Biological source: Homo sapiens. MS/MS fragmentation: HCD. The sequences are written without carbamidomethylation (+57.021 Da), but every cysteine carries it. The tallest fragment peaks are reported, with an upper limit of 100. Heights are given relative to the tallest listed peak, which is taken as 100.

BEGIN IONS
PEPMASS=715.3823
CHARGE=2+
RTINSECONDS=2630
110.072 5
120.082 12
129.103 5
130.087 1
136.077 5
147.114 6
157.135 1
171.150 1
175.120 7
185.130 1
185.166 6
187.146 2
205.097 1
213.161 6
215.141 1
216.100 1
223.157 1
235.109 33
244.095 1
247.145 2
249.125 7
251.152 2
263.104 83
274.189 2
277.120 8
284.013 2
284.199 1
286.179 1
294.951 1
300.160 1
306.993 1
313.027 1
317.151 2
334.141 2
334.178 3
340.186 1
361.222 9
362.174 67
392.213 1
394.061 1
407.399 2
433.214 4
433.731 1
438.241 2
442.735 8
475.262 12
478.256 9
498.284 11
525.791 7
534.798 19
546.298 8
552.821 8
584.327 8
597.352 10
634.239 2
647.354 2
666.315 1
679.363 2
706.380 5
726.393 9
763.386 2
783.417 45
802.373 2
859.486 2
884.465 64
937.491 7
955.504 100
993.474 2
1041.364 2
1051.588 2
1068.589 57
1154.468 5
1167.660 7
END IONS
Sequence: DFVIATGEVHSVR
Confidence: near certain, 99%
Modified residues: none | Elemental formula: C63H100N18O20 | Calculated monoisotopic mass: 1428.7361 Da | Explained intensity: 87% | Source protein: GDP-mannose 4,6 dehydratase (GMDS, O60547) | Organism: Homo sapiens
Marked peaks:
m/z 110.072: imm H
m/z 120.082: imm F
m/z 157.135: internal IA-CO
m/z 175.120: y1
m/z 185.130: internal IA
m/z 185.166: internal VI-CO
m/z 213.161: internal VI
m/z 235.109: a2
m/z 247.145: internal FV
m/z 263.104: b2
m/z 274.189: y2
m/z 284.199: internal VIA
m/z 286.179: internal IAT
m/z 334.178: a3
m/z 361.222: y3
m/z 362.174: b3
m/z 392.213: y7^2+
m/z 433.731: y8-H2O^2+
m/z 442.735: y8^2+
m/z 475.262: b4
m/z 478.256: y9^2+
m/z 498.284: y4
m/z 525.791: y10-H2O^2+
m/z 534.798: y10^2+
m/z 546.298: b5
m/z 584.327: y11^2+
m/z 597.352: y5
m/z 706.380: precursor-H2O^2+
m/z 726.393: y6
m/z 783.417: y7
m/z 884.465: y8
m/z 937.491: y9-H2O
m/z 955.504: y9
m/z 1068.589: y10
m/z 1167.660: y11